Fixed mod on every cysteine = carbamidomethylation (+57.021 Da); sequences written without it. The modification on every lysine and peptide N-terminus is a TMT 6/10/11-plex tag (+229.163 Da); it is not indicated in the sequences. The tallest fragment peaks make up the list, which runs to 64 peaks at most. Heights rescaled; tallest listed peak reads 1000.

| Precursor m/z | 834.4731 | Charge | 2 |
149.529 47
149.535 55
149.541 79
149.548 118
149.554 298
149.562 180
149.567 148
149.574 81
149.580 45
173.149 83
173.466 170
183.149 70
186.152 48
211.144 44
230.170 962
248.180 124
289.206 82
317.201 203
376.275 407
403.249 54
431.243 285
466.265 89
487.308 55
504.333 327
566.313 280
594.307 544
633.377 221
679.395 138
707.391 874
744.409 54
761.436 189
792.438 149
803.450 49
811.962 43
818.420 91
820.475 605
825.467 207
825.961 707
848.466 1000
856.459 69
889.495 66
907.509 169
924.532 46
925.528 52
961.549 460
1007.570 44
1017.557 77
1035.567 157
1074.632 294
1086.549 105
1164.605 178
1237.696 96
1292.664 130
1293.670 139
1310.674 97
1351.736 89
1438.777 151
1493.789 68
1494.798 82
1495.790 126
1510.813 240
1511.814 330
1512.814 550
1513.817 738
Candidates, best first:
1) SNYLISQEQK, confident, 99%
Formula: C68[13C]8H124N16[15N]2O23
Theoretical neutral mass: 1666.9296 Da
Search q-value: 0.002
Source protein: Glucoamylase (CTHT_0020730, G0S3E5)
Location: 197-206
Measured neutral mass: 1666.932 Da
Fragment matches:
149.529 47 = n/a
149.535 55 = n/a
149.541 79 = n/a
149.548 118 = n/a
149.554 298 = n/a
149.562 180 = n/a
149.567 148 = n/a
149.574 81 = n/a
149.580 45 = n/a
173.149 83 = n/a
173.466 170 = n/a
183.149 70 = n/a
186.152 48 = n/a
211.144 44 = n/a
230.170 962 = intact tag
248.180 124 = n/a
289.206 82 = a1
317.201 203 = b1
376.275 407 = y1
403.249 54 = a2
431.243 285 = b2
466.265 89 = n/a
487.308 55 = y2-NH3
504.333 327 = y2
566.313 280 = a3
594.307 544 = b3
633.377 221 = y3
679.395 138 = a4
707.391 874 = b4
744.409 54 = y4-NH3
761.436 189 = y4
792.438 149 = n/a
803.450 49 = b5-NH3
811.962 43 = n/a
818.420 91 = n/a
820.475 605 = b5
825.467 207 = precursor-H2O++
825.961 707 = precursor-NH3++
848.466 1000 = y5
856.459 69 = n/a
889.495 66 = b6-H2O
907.509 169 = b6
924.532 46 = n/a
925.528 52 = n/a
961.549 460 = y6
1007.570 44 = a7
1017.557 77 = b7-H2O
1035.567 157 = b7
1074.632 294 = y7
1086.549 105 = n/a
1164.605 178 = b8
1237.696 96 = y8
1292.664 130 = b9
1293.670 139 = b9 isotope
1310.674 97 = n/a
1351.736 89 = y9
1438.777 151 = n/a
1493.789 68 = n/a
1494.798 82 = n/a
1495.790 126 = n/a
1510.813 240 = n/a
1511.814 330 = n/a
1512.814 550 = n/a
1513.817 738 = n/a

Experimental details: Taxon: Thermochaetoides thermophila. Conditions of this sample: strain: CGMCC 3.17990; material: mycelium; medium: CCM medium; time: 3 days growth; temperature: 30, 50 and 55 °C mixed in one TMT set; fraction: 6. Cleavage enzyme: trypsin. Peptides were fragmented with HCD and the spectra were recorded on Q Exactive Plus.